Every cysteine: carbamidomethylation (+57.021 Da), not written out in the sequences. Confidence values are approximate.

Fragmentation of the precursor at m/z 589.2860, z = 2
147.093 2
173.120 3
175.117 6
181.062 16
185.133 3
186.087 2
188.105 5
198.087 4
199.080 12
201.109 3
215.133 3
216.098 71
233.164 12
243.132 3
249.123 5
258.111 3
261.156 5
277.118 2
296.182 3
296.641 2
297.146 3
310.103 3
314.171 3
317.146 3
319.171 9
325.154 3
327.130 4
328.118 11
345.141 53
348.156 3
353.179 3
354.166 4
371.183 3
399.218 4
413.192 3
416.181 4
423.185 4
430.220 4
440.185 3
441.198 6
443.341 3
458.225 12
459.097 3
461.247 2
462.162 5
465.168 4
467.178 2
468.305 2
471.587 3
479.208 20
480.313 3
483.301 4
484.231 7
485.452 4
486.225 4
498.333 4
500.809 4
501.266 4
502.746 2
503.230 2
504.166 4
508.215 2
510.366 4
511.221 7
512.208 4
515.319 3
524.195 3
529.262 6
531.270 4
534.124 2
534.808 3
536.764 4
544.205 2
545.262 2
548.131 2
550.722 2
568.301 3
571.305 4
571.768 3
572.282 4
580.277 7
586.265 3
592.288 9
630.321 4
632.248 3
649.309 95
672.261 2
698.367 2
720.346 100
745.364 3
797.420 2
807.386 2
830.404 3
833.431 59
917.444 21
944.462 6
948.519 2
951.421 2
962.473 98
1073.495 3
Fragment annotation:
  175.117 y1
  319.171 y3
  479.208 y4
  592.288 y5
  649.309 y6
  720.346 y7
  833.431 y8
  962.473 y9
  216.098 b2
  345.141 b3
  458.225 b4
  529.262 b5
  944.462 y9-H2O
  536.764 y10-H2O++
  198.087 b2-H2O
  327.130 b3-H2O
  441.198 b4-NH3
  188.105 a2
  317.146 a3
  501.266 a5
  580.277 p-H2O++
  243.132 internal EL
  314.171 internal ELA
ID: SQELAGLCGSR (prob. 99%)
Elemental formula: C46H80N16O18S
Calculated monoisotopic mass: 1176.5557 Da
Error: +1.5 ppm
Explained intensity: 66%
Bonds covered: 8 of 10
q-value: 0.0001
From protein: AP2 domain transcription factor AP2XI-2 (AP2XI2, A0A125YJB8)
Taxon: Toxoplasma gondii
Neutral mass: 1176.557 Da
Residues the ladder does not order: S1-Q2, G9-S10

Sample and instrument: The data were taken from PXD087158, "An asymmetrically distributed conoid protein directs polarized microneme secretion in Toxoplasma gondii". Derived from Toxoplasma gondii ME49. Conditions of this sample: extract: streptavidin enrichment of biotinylated proteins, in-gel tryptic digest. The protease used was trypsin.